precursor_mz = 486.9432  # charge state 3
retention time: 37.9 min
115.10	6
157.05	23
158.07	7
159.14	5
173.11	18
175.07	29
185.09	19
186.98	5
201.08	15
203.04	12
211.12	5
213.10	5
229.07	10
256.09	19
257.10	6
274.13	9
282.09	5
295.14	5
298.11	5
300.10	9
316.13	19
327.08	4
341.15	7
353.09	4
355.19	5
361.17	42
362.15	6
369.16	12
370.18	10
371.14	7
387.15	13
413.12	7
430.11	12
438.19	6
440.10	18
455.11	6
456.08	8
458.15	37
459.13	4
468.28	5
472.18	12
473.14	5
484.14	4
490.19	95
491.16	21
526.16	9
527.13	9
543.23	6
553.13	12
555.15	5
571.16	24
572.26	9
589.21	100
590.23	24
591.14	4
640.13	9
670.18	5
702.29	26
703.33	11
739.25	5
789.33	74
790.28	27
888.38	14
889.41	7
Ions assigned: 175.07 (y1 +R); 274.13 (y2 +V); 361.17 (y3 +S); 490.19 (y4 +E); 589.21 (y5 +V); 295.14 (y5++); 702.29 (y6 +L); 789.33 (y7 +S); 888.38 (y8 +V); 203.04 (b2 +SD); 316.13 (b3 +L); 387.15 (b4 +A); 458.15 (b5 +A); 571.16 (b6 +L); 670.18 (b7 +V); 157.05 (y1-H2O); 256.09 (y2-H2O); 472.18 (y4-H2O); 298.11 (b3-H2O); 369.16 (b4-H2O); 440.10 (b5-H2O); 553.13 (b6-H2O); 430.11 (a5); 543.23 (a6); 362.15 (y3 isotope); 459.13 (b5 isotope); 491.16 (y4 isotope); 590.23 (y5 isotope); 703.33 (y6 isotope); 790.28 (y7 isotope); 889.41 (y8 isotope)
Peptide matches:
* SDLAALVSLVESVR | 0.99
Modified residues: none; Theoretical neutral mass: 1457.8090 Da; Matched intensity: 75%; Bond coverage: 12 of 13; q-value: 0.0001; Organism: Drosophila melanogaster; Measured neutral mass: 1457.808 Da; Order not fixed by the main ion series: S1-D2

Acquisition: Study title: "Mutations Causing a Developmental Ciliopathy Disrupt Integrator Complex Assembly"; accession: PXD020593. Species listed for the study: Drosophila melanogaster and Homo sapiens. Sample conditions: strain: S2. Enzymatic digestion was performed using trypsin. The instrument was Orbitrap Fusion. Low-resolution MS/MS; allow 0.5 m/z on fragment masses.